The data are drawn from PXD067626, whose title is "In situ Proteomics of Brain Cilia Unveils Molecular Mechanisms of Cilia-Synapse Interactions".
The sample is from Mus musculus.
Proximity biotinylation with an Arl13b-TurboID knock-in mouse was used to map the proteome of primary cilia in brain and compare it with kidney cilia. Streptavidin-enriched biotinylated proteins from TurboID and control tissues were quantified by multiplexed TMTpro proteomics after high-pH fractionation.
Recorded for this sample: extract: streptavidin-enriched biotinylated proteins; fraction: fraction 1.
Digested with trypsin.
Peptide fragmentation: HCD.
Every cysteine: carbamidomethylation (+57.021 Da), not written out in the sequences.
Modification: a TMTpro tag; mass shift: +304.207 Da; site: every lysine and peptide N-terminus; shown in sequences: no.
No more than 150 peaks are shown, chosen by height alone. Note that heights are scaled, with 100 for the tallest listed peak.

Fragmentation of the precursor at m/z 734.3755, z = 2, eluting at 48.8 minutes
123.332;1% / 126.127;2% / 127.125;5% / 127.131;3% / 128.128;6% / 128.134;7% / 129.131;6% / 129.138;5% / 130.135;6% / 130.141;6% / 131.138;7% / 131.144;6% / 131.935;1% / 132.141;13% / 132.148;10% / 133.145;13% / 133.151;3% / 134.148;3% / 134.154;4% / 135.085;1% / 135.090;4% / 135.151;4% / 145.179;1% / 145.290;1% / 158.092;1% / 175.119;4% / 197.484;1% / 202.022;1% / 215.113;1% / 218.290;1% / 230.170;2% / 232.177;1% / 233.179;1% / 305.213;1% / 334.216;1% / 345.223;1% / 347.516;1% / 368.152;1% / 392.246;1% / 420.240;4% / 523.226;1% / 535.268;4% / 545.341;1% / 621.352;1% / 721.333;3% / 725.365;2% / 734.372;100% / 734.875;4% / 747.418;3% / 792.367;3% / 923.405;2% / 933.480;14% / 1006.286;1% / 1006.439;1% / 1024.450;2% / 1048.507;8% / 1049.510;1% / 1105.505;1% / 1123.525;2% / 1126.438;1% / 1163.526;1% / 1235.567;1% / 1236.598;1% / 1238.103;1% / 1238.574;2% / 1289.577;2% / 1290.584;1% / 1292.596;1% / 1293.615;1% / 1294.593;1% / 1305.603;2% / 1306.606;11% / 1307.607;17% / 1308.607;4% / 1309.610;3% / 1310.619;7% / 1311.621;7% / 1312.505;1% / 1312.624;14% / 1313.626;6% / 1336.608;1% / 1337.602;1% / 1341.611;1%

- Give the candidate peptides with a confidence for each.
  DDGEAMTVLGR (confidence 99%)

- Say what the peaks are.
    126.13 reporter ion
  127.13 reporter ion
  127.13 reporter ion
  128.13 reporter ion
  128.13 reporter ion
  129.13 reporter ion
  129.14 reporter ion
  130.14 reporter ion
  130.14 reporter ion
  131.14 reporter ion
  131.14 reporter ion
  132.14 reporter ion
  132.15 reporter ion
  133.15 reporter ion
  133.15 reporter ion
  134.15 reporter ion
  134.15 reporter ion
  135.15 reporter ion
  158.09 y1-NH3
  175.12 y1
  215.11 y2-NH3
  305.21 whole tag
  345.22 y3
  392.25 a1
  420.24 b1
  535.27 b2
  545.34 y5
  721.33 b4
  725.37 precursor-H2O(2+)
  734.37 precursor(2+)
  734.88 precursor(2+) iso1
  747.42 y7
  792.37 b5
  923.41 b6
  933.48 y9
  1006.44 b7-H2O
  1024.45 b7
  1048.51 y10
  1049.51 y10 iso1
  1105.51 b8-H2O
  1123.53 b8
  1236.60 b9